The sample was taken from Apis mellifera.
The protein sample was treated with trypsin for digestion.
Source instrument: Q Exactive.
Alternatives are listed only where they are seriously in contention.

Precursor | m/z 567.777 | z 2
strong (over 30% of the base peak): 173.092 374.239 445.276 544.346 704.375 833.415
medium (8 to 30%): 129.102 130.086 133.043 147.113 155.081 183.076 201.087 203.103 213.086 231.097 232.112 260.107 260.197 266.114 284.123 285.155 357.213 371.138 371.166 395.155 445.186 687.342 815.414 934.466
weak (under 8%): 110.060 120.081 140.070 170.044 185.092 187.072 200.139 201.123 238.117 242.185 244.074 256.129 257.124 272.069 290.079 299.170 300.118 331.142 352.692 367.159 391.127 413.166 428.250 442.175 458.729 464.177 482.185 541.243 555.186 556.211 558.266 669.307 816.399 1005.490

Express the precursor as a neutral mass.
1133.539 Da, from (m/z − 1.00728) × 2.

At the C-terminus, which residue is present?
Lysine (K)

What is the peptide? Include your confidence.
EATEC(cam)VANLK
Match confidence: high

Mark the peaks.
147.11 y1; 260.20 y2; 374.24 y3; 445.28 y4; 544.35 y5; 704.38 y6; 352.69 y6(2+); 833.42 y7; 934.47 y8; 201.09 b2; 129.10 y1-H2O; 130.09 y1-NH3; 242.19 y2-H2O; 357.21 y3-NH3; 428.25 y4-NH3; 687.34 y6-NH3; 815.41 y7-H2O; 458.73 y8-H2O(2+); 183.08 b2-H2O; 284.12 b3-H2O; 413.17 b4-H2O; 173.09 a2; 203.10 int(TE-CO); 213.09 int(TE-H2O); 231.10 int(TE); 232.11 int(C(cam)V-CO); 260.11 int(C(cam)V); 272.07 int(EC(cam)-H2O); 285.16 int(VAN); 290.08 int(EC(cam)); 299.17 int(ANL); 331.14 int(C(cam)VA); 391.13 int(TEC(cam)); 445.19 int(C(cam)VAN); 133.04 Imm-C(cam)

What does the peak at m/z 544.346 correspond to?
At m/z 544.346 the ion is y5, which denotes the last 5 residues (VANLK), charge 1+.